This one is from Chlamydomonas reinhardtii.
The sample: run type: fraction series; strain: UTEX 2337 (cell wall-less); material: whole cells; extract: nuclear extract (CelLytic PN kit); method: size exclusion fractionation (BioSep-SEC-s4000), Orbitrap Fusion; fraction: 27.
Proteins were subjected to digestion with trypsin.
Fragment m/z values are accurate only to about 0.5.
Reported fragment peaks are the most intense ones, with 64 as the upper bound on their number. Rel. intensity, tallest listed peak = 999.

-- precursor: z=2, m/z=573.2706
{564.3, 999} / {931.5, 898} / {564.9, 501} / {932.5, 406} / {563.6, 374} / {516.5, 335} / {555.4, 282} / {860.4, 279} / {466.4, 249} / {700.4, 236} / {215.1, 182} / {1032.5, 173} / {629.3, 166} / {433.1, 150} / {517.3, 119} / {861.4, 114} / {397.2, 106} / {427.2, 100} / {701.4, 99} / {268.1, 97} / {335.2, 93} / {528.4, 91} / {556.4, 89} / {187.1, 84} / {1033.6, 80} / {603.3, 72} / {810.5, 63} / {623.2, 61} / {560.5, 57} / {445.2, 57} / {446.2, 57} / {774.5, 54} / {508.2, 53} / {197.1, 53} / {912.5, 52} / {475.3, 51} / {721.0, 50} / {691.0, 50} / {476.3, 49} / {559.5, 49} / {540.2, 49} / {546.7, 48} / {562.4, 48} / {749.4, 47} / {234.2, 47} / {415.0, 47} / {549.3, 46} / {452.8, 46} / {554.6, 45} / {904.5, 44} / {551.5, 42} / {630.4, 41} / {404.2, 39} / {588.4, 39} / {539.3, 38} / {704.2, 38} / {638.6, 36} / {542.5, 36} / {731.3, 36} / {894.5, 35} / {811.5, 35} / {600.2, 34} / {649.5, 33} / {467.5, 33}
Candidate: ITAC[Carbamidomethyl]ATMYSK
Assignment confidence: near certain
Modified residues: carbamidomethylation on C4; Chemical formula: C48H80N12O16S2; Theoretical neutral mass: 1144.5257 Da; Precursor error: +0.9 ppm; Explained intensity: 56%; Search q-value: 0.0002; Neutral mass: 1144.527 Da
Assignments: y2 234.2, y3 397.2, y4 528.4, y5 629.3, y6 700.4, y7 860.4, y8 931.5, y8++ 466.4, y9 1032.5, b2 215.1, b7 749.4, b8 912.5, b3-H2O 268.1, b6-H2O 600.2, b7-H2O 731.3, b8-H2O 894.5, a2 187.1, precursor-H2O++ 564.3, y5 isotope 630.4, y6 isotope 701.4, y7 isotope 861.4, y8 isotope 932.5, y9 isotope 1033.6